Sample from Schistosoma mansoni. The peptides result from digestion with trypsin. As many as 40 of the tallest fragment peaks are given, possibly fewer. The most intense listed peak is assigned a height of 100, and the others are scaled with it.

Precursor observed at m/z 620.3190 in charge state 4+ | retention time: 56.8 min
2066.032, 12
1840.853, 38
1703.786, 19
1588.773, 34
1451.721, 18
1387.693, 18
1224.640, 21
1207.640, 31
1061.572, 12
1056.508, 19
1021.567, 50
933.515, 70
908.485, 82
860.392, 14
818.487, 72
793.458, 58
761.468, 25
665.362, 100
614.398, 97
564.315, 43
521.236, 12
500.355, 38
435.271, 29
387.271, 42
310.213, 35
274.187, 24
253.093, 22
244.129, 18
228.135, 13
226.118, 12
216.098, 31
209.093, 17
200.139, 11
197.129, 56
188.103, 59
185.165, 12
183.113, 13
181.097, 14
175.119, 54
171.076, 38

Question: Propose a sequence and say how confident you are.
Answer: NTPVLLHDHDEWLDKTEFLR
Certainty: near certain
Other candidates: nothing close

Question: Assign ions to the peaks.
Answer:
mz,ion
175.119,y1
188.103,a2
197.129,internal-PV
216.098,b2
244.129,internal-DK
253.093,internal-HD
310.213,internal-PVL
435.271,y3
564.315,y4
665.362,y5
793.458,y6
908.485,y7
1021.567,y8
1207.640,y9
1451.721,y11
1588.773,y12
1840.853,y14

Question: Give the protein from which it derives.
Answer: N-acyl-aliphatic-L-amino acid amidohydrolase (C4Q2I8), residues 394 to 413; it is shared, with other genes numbering 1.

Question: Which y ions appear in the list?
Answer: y1, y3, y4, y5, y6, y7, y8, y9, y11, y12 and y14.

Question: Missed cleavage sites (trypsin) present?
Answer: Missed cleavage count: 1; located after K15.